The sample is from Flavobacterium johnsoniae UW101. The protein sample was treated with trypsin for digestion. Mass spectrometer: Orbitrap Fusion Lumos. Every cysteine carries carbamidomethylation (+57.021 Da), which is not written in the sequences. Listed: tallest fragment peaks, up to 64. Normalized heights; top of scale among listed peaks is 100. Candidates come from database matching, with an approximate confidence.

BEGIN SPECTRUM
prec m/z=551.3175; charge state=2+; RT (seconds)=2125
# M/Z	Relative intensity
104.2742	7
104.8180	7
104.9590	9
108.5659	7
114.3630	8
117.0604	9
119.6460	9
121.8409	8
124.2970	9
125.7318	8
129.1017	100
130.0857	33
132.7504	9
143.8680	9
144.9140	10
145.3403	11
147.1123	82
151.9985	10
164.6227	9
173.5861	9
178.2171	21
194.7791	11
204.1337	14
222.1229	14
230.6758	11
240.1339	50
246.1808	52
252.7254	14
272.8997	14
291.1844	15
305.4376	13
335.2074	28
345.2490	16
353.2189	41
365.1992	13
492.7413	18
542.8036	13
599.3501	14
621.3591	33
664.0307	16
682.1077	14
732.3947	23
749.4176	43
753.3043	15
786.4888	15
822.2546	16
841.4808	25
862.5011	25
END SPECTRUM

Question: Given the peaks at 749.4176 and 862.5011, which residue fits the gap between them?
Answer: The spacing of 113.0835 matches leucine or isoleucine (L/I), whose residue mass is 113.0841.

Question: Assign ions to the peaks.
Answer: y(1) +K at 147.1123 | y(2) +V at 246.1808 | y(3) +V at 345.2490 | y(5) +EF at 621.3591 | y(6) +Q at 749.4176 | y(7) +L at 862.5011 | b(2) +[Gln->pyro-Glu]-QK at 240.1339 | b(3) +L at 353.2189 | y(1)-H2O at 129.1017 | y(1)-NH3 at 130.0857 | y(6)-NH3 at 732.3947 | b(2)-H2O at 222.1229 | b(3)-H2O at 335.2074 | precursor-NH3²⁺ at 542.8036

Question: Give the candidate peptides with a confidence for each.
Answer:
1. [Gln->pyro-Glu]-QKLQEFVVK (0.99)

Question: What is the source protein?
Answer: Hypothetical lipoprotein (Fjoh_2407, A5FH93), residues 26 to 34.